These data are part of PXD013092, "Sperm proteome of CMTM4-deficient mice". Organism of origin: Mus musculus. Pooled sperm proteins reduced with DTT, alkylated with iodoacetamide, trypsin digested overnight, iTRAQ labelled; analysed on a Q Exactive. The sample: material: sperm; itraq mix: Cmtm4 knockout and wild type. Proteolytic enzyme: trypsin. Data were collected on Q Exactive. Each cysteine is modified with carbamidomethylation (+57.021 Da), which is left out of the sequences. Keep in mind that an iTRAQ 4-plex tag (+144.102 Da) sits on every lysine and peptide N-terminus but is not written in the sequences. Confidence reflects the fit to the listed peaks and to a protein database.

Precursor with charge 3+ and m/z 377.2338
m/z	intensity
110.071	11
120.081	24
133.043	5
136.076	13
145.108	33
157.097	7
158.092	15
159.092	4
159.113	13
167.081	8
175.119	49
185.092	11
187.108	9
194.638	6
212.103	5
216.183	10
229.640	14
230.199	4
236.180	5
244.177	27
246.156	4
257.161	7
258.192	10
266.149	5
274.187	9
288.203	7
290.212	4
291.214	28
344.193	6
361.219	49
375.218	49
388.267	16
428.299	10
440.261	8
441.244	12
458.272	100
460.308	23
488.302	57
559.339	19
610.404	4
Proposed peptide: VMLALPSVR
ID confidence: almost certain, 99%
Modified residues: only the fixed ones | Theoretical neutral mass: 1128.6811 Da | Precursor mass error: -1.3 ppm | Matched intensity: 77% | Cleavages seen: 8 of 8 | Protein: Protein phosphatase 1 regulatory subunit 7 (Ppp1r7, Q3UM45) | Protein positions: 344-352 | Taxon: Mus musculus
Ion assignments: 145.11 -> cleaved tag, 157.10 -> internal PS-CO, 158.09 -> y1-NH3, 159.11 -> internal SV-CO, 167.08 -> internal PS-H2O, 175.12 -> y1, 185.09 -> internal PS, 187.11 -> internal SV, 216.18 -> a1, 229.64 -> y4 2+, 244.18 -> b1, 257.16 -> y2-NH3, 274.19 -> y2, 344.19 -> y3-NH3, 361.22 -> y3, 375.22 -> b2, 440.26 -> y4-H2O, 441.24 -> y4-NH3, 458.27 -> y4, 460.31 -> a3, 488.30 -> b3, 559.34 -> b4